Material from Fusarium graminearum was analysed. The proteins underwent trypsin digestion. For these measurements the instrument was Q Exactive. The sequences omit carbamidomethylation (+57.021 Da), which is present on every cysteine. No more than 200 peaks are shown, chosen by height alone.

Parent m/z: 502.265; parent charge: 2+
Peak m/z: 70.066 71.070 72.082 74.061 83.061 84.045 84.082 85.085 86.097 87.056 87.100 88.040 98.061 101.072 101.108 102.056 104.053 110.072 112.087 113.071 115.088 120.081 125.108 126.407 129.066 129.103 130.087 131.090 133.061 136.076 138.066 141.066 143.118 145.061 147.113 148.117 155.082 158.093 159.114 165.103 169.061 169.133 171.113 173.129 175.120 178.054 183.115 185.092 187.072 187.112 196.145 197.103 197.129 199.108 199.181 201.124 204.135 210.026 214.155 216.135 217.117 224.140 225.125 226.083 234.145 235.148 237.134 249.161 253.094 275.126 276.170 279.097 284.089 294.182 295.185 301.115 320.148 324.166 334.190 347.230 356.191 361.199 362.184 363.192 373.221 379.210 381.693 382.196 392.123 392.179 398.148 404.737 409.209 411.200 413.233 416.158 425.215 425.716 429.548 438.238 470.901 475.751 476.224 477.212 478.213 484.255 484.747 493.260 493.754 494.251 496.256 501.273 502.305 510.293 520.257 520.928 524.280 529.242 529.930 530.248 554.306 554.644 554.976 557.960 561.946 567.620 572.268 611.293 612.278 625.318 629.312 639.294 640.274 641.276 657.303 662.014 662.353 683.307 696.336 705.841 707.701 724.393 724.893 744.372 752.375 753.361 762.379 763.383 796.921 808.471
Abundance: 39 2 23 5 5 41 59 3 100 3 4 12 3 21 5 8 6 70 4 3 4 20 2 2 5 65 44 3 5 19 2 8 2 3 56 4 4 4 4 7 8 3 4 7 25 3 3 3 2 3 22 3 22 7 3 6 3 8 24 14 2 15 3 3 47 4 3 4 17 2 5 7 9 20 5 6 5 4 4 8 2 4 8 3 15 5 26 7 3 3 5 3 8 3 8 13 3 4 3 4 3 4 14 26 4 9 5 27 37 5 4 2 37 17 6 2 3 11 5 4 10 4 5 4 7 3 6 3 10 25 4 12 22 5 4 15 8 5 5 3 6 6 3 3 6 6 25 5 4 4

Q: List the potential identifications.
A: QLHDYLSK
Assignment confidence: high, 99%

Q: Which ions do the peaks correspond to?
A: 86.10 imm. L/I, 110.07 imm. H, 129.10 y1-H2O, 84.08 imm. K-NH3, 147.11 y1, 234.15 y2, 130.09 y1-NH3, 84.05 imm. Q-NH3, 493.75 prec-NH3^2, 493.26 prec-H2O^2, 381.69 y6^2, 477.21 b4-NH3, 762.38 y6, 625.32 y5, 214.16 a2, 640.27 b5-NH3, 101.07 a1, 136.08 imm. Y, 253.09 int. HD, 510.29 y4, 224.14 b2-H2O, 216.14 y2-H2O, 476.22 b4-H2O, 416.16 int. HDY, 639.29 b5-H2O, 88.04 imm. D, 529.24 int. LHDY, 362.18 b3-NH3, 347.23 y3, 173.13 int. LS-CO, 279.10 int. DY, 382.20 y6^2+i, 752.38 b6-H2O, 753.36 b6-NH3, 201.12 int. LS, 101.11 imm. K, 320.15 b5-H2O^2, 763.38 y6+i, 494.25 prec-NH3^2+i, 379.21 b3, 641.28 b5-NH3+i, 478.21 b4-NH3+i, 361.20 b3-H2O, 438.24 y7^2, 657.30 b5, 148.12 y1+i, 87.10 imm. L/I+i, 235.15 y2+i, 530.25 int. LHDY+i, 85.09 imm. K-NH3+i, 225.13 b2-NH3, 744.37 y6-H2O, 392.18 int. DYL, 131.09 y1-NH3+i, 183.12 int. LS-H2O, 217.12 y2-NH3

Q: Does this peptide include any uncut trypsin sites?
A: Zero.

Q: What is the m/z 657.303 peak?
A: m/z 657.303 is assigned as b5, that is, the first 5 residues (QLHDY), charge 1+.

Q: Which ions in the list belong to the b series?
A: b3 and b5.

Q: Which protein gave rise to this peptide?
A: Uncharacterized protein (FUG_LOCUS407377, A0A4U9EZ64, Gibberella zeae), residues 20 to 27.